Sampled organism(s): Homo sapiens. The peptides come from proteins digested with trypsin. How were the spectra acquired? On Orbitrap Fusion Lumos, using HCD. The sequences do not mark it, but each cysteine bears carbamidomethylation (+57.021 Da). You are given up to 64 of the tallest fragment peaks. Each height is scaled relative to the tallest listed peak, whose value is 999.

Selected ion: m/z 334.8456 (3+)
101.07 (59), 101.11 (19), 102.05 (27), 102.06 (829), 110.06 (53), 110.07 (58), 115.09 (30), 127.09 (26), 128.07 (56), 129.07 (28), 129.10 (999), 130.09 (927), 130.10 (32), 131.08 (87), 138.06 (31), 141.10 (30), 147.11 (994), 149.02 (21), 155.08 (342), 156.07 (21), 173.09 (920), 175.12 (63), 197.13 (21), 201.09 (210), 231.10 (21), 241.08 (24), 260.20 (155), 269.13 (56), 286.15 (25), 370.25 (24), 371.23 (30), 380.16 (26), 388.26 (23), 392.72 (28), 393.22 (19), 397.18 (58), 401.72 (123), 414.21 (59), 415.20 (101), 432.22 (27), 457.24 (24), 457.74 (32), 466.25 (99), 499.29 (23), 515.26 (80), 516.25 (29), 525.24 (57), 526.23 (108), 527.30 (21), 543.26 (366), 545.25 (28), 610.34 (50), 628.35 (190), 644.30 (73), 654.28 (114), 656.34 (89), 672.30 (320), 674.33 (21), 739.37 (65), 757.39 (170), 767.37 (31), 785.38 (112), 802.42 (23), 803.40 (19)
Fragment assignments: 147.11 y(1) +K | 260.20 y(2) +I | 388.26 y(3) +Q | 401.72 y(6) 2+ +ERE | 466.25 y(7) 2+ +E | 201.09 b(2) +AE | 129.10 y(1)-H2O | 130.09 y(1)-NH3 | 370.25 y(3)-H2O | 371.23 y(3)-NH3 | 499.29 y(4)-H2O | 392.72 y(6)-H2O 2+ | 393.22 y(6)-NH3 2+ | 457.24 y(7)-H2O 2+ | 173.09 a(2) | 286.15 int ER | 397.18 int EER-H2O | 414.21 int REQ | 415.20 int EER | 527.30 int REQI | 543.26 int EREQ | 101.07 Q immonium | 101.11 K immonium | 102.06 E immonium
Interpretation: AEEREQIK (almost certain, 99%)
PTMs: none | Molecular formula: C41H71N13O16 | Calculated mass: 1001.5142 Da | Precursor mass error: +0.8 ppm | Explained intensity: 70% | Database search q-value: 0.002 | Neutral mass: 1001.515 Da